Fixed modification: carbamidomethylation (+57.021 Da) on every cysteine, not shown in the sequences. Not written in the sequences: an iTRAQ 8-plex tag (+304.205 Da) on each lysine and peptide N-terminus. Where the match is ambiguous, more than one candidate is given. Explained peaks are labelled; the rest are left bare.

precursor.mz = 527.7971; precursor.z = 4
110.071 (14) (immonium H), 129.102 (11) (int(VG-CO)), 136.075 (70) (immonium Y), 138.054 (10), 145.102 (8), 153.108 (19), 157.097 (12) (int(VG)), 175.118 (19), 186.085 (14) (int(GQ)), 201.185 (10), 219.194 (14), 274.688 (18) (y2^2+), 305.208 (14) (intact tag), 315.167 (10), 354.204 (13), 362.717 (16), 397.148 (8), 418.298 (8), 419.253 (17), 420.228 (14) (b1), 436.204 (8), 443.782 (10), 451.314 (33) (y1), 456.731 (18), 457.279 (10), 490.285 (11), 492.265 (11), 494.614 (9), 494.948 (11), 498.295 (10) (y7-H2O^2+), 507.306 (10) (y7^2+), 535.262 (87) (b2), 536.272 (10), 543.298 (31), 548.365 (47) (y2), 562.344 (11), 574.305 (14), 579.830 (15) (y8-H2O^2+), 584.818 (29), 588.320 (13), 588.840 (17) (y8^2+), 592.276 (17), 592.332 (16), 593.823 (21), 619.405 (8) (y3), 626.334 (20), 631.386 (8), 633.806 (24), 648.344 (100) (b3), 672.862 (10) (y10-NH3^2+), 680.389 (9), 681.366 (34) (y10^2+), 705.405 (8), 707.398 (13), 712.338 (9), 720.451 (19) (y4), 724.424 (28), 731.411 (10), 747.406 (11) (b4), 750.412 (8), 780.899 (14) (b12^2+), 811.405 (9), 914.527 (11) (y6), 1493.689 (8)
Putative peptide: DDLVGQYVGHTAPK (confidence 99%)
Modified residues: only the fixed ones
Precursor mass error: +3.3 ppm
Share of listed intensity explained: 52%
Cleavages seen: 11 of 13
Stretches of unproven order: G5-Q6, G9-H10

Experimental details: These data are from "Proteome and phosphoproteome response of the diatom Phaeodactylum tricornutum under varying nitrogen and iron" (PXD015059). Taxonomy: Phaeodactylum tricornutum. Sample details: material: cells. The proteins had been digested by trypsin. Source instrument: LTQ Orbitrap Velos.